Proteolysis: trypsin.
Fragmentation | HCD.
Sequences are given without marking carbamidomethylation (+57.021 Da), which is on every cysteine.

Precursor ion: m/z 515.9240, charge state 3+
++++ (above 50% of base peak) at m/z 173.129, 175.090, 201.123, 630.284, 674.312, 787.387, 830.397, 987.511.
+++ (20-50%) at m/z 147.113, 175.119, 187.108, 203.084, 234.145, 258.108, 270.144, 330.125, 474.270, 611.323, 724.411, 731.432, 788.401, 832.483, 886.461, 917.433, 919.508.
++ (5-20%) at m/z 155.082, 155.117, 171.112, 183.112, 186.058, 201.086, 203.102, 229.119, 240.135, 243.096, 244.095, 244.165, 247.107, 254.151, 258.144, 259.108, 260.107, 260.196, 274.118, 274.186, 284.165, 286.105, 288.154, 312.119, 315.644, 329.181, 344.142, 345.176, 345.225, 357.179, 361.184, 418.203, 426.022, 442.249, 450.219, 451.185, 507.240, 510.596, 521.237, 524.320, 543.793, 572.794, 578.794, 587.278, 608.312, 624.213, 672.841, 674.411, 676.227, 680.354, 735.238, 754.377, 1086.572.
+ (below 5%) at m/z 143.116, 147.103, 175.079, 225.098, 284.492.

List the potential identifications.
1. AMGAEVTVLSHSESK: 99%

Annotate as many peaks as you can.
147.11 [y1]; 234.15 [y2]; 450.22 [y4]; 587.28 [y5]; 674.31 [y6]; 787.39 [y7]; 886.46 [y8]; 987.51 [y9]; 1086.57 [y10]; 543.79 [y10 2+]; 608.31 [y11 2+]; 203.08 [b2]; 260.11 [b3]; 345.18 [y3-H2O]; 175.09 [a2]; 258.11 [internal GAE]; 357.18 [internal GAEV]
Probable co-eluting peptide: SISIPDQDR, charge 2, m/z 515.76; its peaks: 175.12 [y1]; 201.12 [b2]; 288.15 [b3]; 418.20 [y3]; 630.28 [y5]; 830.40 [y7]